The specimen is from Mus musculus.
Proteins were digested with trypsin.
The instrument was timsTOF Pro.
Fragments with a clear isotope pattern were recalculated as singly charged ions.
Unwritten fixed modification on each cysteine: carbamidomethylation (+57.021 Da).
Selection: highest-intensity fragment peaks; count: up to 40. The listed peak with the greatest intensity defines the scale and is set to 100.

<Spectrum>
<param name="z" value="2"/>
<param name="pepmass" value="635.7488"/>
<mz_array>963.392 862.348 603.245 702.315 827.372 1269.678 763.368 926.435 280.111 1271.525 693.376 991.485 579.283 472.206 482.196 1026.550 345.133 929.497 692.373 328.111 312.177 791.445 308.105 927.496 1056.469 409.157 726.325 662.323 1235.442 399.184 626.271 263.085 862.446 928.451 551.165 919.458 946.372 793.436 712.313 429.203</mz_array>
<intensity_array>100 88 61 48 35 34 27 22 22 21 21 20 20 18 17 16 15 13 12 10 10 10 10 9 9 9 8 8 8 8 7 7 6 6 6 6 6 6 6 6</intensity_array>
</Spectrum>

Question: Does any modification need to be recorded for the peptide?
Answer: No, nothing to report.

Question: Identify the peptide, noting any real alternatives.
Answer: CFTCVMCHR (prob. 0.99)

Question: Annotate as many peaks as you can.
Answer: a2 280.11 | b2 308.11 | y2 312.18 | b3 409.16 | y3 472.21 | y7++ 482.20 | b4-H2O 551.17 | y4 603.25 | y5 702.32 | y6 862.35 | y7-NH3 946.37 | y7 963.39

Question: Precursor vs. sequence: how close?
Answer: That is an error of -3.5 ppm, since the calculated m/z is 635.7510.

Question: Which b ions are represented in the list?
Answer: b2 and b3.

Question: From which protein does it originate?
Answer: Lipoma-preferred partner homolog (Lpp, Q8BFW7), residues 500 to 508.